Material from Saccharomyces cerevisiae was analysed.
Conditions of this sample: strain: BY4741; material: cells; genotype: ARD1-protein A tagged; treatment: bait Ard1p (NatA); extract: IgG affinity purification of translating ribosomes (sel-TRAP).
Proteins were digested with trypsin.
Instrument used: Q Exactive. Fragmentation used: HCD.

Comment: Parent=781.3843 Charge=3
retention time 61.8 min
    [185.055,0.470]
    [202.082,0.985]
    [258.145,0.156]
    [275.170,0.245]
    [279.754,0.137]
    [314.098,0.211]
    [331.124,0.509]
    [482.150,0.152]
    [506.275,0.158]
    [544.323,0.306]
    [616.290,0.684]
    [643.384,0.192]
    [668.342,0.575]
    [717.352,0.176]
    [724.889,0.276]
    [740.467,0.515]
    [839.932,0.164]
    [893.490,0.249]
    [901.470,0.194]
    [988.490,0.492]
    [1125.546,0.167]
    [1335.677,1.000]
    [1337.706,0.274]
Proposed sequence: SNEADFMVLPLHSALTPEDQK, probability 99%
Modified residues: none; Theoretical neutral mass: 2341.1260 Da; Mass error: +2.2 ppm; Backbone bonds with an ion: 10 of 20; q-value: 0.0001; Species: Saccharomyces cerevisiae; Residues the ladder does not order: S1-N2, A4-F6, M7-V8, P10-L11, A14-T16, P17-D19, Q20-K21
Explained peaks:
185.055 → b2-NH3
202.082 → b2
258.145 → y2-NH3
275.170 → y2
314.098 → b3-NH3
331.124 → b3
616.290 → y5
668.342 → y12 2+
724.889 → y13 2+
839.932 → y15 2+
901.470 → y8
988.490 → y9
1125.546 → y10
1335.677 → y12